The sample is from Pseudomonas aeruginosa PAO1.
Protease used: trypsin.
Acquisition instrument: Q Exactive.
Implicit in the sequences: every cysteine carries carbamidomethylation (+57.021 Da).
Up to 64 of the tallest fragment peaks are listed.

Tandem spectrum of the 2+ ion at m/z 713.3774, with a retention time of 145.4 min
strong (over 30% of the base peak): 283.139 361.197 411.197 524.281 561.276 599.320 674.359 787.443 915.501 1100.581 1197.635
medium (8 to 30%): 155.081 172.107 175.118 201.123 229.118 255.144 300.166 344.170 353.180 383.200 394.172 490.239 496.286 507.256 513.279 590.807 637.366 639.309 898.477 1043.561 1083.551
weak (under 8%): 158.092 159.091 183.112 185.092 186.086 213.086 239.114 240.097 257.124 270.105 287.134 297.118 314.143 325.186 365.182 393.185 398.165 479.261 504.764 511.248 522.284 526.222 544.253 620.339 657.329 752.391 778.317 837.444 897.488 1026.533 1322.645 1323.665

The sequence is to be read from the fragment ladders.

Precursor m/z 713.3774 at 2+ works out to 1424.740 Da neutral mass.

In the y series, reading runs from the C-terminus and begins at water plus a proton (19.018):
y1 175.118: +156.100 = R
y2 361.197: +186.079 = W
y3 490.239: +129.042 = E
y4 561.276: +71.037 = A
y5 674.359: +113.083 = L/I
y6 787.443: +113.084 = L/I
y7 915.501: +128.058 = Q
y8 1043.561: +128.060 = Q
y9 1100.581: +57.020 = G
y10 1197.635: +97.054 = P
Between the last y ion and the whole peptide (MH+): 228.11 = a gap that could be D + L/I, or E + V, or M + P

b series read N-terminus first; origin at a proton (1.007):
b2 229.118: +228.111 = a gap that could be D + L/I, or E + V, or M + P
b? 511.248: +282.130 = a gap (residues unknown)
b? 639.309: +128.061 = Q
b? 752.391: +113.082 = L/I

Partial sequence: <228.111>PGQQLLAEWR. L is written for L/I.

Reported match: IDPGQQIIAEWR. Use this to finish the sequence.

Gap 228.111 -> ID (228.111)
Calculated mass 1424.741 Da; observed 1424.740 Da.

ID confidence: 0.99
Annotation: 155.081 [int. PG] | 158.092 [y1-NH3+] | 159.091 [imm. W] | 175.118 [y1+] | 185.092 [int. DP-CO] | 186.086 [int. GQ] | 201.123 [a2+] | 213.086 [int. DP] | 229.118 [b2+] | 257.124 [int. QQ] | 283.139 [int. PGQ] | 314.143 [int. GQQ] | 344.170 [y2-NH3+] | 361.197 [y2+] | 365.182 [b4-H2O+] | 398.165 [int. DPGQ] | 411.197 [int. PGQQ] | 490.239 [y3+] | 511.248 [b5+] | 513.279 [y8-H2O++] | 522.284 [y8++] | 524.281 [int. PGQQI] | 544.253 [y4-NH3+] | 561.276 [y4+] | 590.807 [y10-NH3++] | 599.320 [y10++] | 637.366 [int. PGQQII] | 639.309 [b6+] | 657.329 [y5-NH3+] | 674.359 [y5+] | 752.391 [b7+] | 787.443 [y6+] | 897.488 [y7-H2O+] | 898.477 [y7-NH3+] | 915.501 [y7+] | 1026.533 [y8-NH3+] | 1043.561 [y8+] | 1083.551 [y9-NH3+] | 1100.581 [y9+] | 1197.635 [y10+]